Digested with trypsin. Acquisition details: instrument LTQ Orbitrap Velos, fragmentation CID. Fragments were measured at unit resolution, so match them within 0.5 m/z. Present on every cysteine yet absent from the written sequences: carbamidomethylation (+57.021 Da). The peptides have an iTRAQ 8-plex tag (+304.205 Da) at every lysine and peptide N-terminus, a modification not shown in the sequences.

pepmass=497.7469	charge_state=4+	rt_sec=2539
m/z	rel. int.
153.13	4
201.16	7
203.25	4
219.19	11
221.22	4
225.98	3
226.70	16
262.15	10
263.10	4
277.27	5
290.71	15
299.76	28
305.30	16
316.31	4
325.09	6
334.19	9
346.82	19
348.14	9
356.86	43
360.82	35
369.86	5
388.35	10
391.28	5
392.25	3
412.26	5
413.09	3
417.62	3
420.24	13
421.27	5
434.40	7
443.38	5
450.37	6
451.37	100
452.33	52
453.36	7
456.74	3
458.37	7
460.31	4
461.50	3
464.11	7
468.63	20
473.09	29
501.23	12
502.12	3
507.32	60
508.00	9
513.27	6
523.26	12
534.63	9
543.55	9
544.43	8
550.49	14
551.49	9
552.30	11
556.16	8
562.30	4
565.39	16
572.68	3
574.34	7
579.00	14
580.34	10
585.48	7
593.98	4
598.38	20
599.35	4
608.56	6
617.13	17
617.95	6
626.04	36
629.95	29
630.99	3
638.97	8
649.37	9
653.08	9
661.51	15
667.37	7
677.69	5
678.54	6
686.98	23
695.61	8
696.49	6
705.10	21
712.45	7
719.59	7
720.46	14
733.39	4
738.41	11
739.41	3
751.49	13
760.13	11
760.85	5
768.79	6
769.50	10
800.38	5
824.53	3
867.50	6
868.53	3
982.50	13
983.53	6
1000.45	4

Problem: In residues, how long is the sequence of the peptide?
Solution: The peptide is 12 residues long.

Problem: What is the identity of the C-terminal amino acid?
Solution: Lysine [K].

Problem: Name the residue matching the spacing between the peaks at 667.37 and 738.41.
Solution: Observed 71.04, residue mass 71.04, matched to alanine (A).

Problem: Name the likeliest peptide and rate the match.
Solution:
- M[Oxidation]AGSAFDFENM[Oxidation]K - secure, 99%

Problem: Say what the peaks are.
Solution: y1 451.37, y2 598.38, y2(2+) 299.76, y3 712.45, y3(2+) 356.86, y7(2+) 626.04, y8(2+) 661.51, y9(2+) 705.10, y10(2+) 733.39, b2 523.26, b3 580.34, b4 667.37, b5 738.41, b7 1000.45, b7(2+) 501.23, b3-18 562.30, b4-18 649.37, b5-18 720.46, b7-18 982.50, b8-18(2+) 565.39, b9-18(2+) 629.95, b10-18(2+) 686.98, y6(2+) or a3 552.30, y2+i 599.35, b5+i 739.41, b7-18+i 983.53

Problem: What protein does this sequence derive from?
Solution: Rab GDP dissociation inhibitor alpha (Gdi1, P50398, Rattus norvegicus), residues 424 to 435.